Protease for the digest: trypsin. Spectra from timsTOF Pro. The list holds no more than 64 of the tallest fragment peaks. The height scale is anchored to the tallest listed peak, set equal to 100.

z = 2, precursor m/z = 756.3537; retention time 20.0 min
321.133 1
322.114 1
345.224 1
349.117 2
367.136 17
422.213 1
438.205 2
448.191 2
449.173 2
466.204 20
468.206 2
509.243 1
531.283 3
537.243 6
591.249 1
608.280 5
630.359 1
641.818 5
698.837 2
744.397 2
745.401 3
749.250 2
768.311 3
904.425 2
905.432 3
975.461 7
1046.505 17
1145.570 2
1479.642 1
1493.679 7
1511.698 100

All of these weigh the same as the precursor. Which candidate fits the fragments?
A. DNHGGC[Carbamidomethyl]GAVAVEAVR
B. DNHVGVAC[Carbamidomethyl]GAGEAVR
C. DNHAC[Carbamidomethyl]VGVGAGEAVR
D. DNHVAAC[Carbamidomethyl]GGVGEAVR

D fits best.

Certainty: 99%
Fragment matches: 345.22 = y3, 367.14 = b3, 422.21 = internal NHVA, 448.19 = b4-H2O, 449.17 = b4-NH3, 466.20 = b4, 509.24 = a5, 531.28 = y5, 537.24 = b5, 591.25 = b6-NH3, 608.28 = b6, 630.36 = y6, 641.82 = y13^2+, 698.84 = y14^2+, 744.40 = y8, 768.31 = b7, 904.43 = y9, 975.46 = y10, 1046.51 = y11, 1145.57 = y12, 1511.70 = precursor